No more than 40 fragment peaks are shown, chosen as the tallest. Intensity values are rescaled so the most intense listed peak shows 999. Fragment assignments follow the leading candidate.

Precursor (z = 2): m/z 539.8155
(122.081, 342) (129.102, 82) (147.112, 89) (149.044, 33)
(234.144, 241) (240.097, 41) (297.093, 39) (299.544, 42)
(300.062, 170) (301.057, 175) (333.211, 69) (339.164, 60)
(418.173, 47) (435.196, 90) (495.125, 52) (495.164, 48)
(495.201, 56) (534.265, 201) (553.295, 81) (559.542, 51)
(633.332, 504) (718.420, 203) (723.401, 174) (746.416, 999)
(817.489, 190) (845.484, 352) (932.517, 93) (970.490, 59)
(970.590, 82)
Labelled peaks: 129.102 [y1-H2O] | 147.112 [y1] | 234.144 [y2] | 333.211 [y3] | 418.173 [b3-NH3] | 435.196 [b3] | 534.265 [b4] | 633.332 [b5] | 718.420 [a6] | 746.416 [b6] | 817.489 [a7] | 845.484 [b7] | 932.517 [b8]
Top candidate: RYDVVLVSK
Posterior probability: 99%
Precursor mass error: -1.7 ppm; Share of listed intensity explained: 68%; Backbone bonds with an ion: 6 of 8; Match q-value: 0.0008; Source protein: Ribosomal protein L10a (SS50377_10136, V6LY04); Order not fixed by the main ion series: R1-D3

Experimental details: Sample species: Spironucleus salmonicida. Native anti-HA co-immunoprecipitation from wild-type and HA-CHC transgenic S. salmonicida trophozoites without cross-linking; SDS-PAGE, Instant blue staining, in-gel trypsin digestion; label-free LC-MS/MS on Orbitrap Fusion Lumos; Scaffold spectral-count filtering. The sample: extract: native anti-HA co-immunoprecipitation eluate. Proteolytic enzyme: trypsin. The instrument used was Orbitrap Fusion Lumos.